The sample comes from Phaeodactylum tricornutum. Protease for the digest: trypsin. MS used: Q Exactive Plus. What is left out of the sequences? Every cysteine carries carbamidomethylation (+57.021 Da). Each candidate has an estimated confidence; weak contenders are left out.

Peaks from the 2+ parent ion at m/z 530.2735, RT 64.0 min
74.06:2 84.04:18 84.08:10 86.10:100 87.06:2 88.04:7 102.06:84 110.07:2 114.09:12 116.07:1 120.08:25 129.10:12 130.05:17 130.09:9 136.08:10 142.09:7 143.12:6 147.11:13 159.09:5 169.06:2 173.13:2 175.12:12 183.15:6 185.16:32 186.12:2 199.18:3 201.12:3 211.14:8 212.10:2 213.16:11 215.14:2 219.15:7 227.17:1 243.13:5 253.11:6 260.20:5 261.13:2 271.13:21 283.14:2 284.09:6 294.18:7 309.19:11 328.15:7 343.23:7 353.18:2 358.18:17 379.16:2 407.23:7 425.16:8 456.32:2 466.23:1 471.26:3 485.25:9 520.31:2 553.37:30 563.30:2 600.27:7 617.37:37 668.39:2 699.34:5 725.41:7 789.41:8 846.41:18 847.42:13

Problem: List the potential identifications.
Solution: (fo)-LEGDPLM(ox)IK
ID confidence: 90%

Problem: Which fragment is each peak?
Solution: {"imm L/I": 86.10, "imm E": 102.06, "y(5)": 617.37, "y(5)-CH4SO": 553.37, "b(2)": 271.13, "imm E-H2O": 84.04, "internal-PLM(ox)": 358.18, "y(1)": 147.11, "a(1)": 114.09, "y(1)-H2O": 129.10, "y(5) 2+": 309.19, "imm K-NH3": 84.08, "y(1)-NH3": 130.09, "b(4)-H2O": 425.16, "y(7)": 789.41, "y(7)-CH4SO": 725.41, "y(3)-CH4SO": 343.23, "imm D": 88.04, "b(1)": 142.09, "y(3)": 407.23, "b(3)": 328.15, "y(2)": 260.20, "a(2)": 243.13, "internal-PLM(ox)I": 471.26, "y(4)": 520.31, "y(6)-CH4SO": 668.39}